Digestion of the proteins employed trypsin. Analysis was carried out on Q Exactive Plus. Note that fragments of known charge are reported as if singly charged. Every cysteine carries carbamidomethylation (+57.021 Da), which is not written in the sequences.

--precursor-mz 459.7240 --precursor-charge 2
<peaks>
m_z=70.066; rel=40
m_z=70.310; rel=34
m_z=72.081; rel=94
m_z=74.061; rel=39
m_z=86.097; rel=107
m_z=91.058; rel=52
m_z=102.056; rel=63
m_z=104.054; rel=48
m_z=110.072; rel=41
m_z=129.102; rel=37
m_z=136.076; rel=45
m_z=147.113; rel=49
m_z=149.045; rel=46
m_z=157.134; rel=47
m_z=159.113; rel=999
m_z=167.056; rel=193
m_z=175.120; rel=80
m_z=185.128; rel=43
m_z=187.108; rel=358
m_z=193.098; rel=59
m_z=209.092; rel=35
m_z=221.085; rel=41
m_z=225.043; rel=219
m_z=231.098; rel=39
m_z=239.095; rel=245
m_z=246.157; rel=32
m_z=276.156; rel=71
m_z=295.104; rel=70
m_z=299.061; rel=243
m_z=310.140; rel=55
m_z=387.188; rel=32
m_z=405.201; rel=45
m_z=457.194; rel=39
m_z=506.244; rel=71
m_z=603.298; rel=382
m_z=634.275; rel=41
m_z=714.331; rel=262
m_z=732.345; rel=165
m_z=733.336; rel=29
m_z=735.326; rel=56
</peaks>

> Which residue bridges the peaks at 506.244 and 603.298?
A gap of 97.054 fits proline (P), residue mass 97.053.

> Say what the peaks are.
147.113 (y1); 276.156 (y2); 405.201 (y3); 506.244 (y4); 603.298 (y5); 732.345 (y6); 187.108 (b2); 129.102 (y1-H2O); 387.188 (y3-H2O); 714.331 (y6-H2O); 159.113 (a2); 231.098 (internal-TE); 457.194 (internal-EPTE); 70.066 (imm P); 72.081 (imm V); 74.061 (imm T); 102.056 (imm E)

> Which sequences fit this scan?
SVEPTEEK - 0.99

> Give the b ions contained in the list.
b2.

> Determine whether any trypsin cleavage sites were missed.
None were missed.

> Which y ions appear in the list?
y1, y2, y3, y4, y5 and y6.